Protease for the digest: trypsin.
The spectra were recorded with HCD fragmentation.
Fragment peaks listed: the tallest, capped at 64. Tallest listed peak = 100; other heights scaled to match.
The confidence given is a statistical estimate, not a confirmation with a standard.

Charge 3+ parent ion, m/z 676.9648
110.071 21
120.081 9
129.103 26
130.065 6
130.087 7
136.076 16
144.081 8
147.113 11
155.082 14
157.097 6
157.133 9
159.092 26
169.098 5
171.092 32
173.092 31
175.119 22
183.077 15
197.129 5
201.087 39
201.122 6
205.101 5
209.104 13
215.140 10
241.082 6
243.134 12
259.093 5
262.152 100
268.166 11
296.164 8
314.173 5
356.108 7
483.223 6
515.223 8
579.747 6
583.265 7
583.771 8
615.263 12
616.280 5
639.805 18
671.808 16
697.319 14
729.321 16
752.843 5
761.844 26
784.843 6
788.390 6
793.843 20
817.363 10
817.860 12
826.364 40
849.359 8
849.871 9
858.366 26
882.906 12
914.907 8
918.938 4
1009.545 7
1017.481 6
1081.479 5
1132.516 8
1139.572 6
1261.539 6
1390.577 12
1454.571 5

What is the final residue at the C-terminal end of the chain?
Arginine, symbol R.

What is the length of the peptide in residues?
Residues: 17.

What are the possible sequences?
EAIEEDLAEGYREM(+15.99)DSR
Estimated confidence: high
Other contenders: none in contention

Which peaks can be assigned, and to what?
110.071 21 unknown
120.081 9 unknown
129.103 26 unknown
130.065 6 unknown
130.087 7 unknown
136.076 16 Y immonium
144.081 8 unknown
147.113 11 unknown
155.082 14 unknown
157.097 6 unknown
157.133 9 unknown
159.092 26 unknown
169.098 5 unknown
171.092 32 unknown
173.092 31 a2
175.119 22 y1
183.077 15 b2-H2O
197.129 5 unknown
201.087 39 b2
201.122 6 unknown
205.101 5 unknown
209.104 13 unknown
215.140 10 internal IE-CO
241.082 6 internal EE-H2O
243.134 12 internal IE
259.093 5 internal EE
262.152 100 y2
268.166 11 unknown
296.164 8 b3-H2O
314.173 5 b3
356.108 7 unknown
483.223 6 y8-CH4SO^2
515.223 8 y8^2
579.747 6 y9^2
583.265 7 y10-CH4SO^2
583.771 8 y10-CH4SO^2+i
615.263 12 y10^2
616.280 5 unknown
639.805 18 y11-CH4SO^2
671.808 16 y11^2
697.319 14 y12-CH4SO^2
729.321 16 y12^2
752.843 5 unknown
761.844 26 y13-CH4SO^2
784.843 6 y13-H2O^2
788.390 6 unknown
793.843 20 y13^2
817.363 10 unknown
817.860 12 b14-H2O^2
826.364 40 y14-CH4SO^2
849.359 8 y14-H2O^2
849.871 9 unknown
858.366 26 y14^2
882.906 12 y15-CH4SO^2
914.907 8 y15^2
918.938 4 unknown
1009.545 7 unknown
1017.481 6 unknown
1081.479 5 unknown
1132.516 8 unknown
1139.572 6 unknown
1261.539 6 unknown
1390.577 12 unknown
1454.571 5 unknown

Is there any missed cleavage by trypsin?
No cut occurred after R12, so the count is 1.

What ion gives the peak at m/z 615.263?
m/z: 615.263 | Ion: y10^2 | Description: the last 10 residues (AEGYREMDSR), charge 2+

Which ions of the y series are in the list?
y1, y2, y8, y9, y10, y11, y12, y13, y14 and y15.

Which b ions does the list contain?
b2 and b3.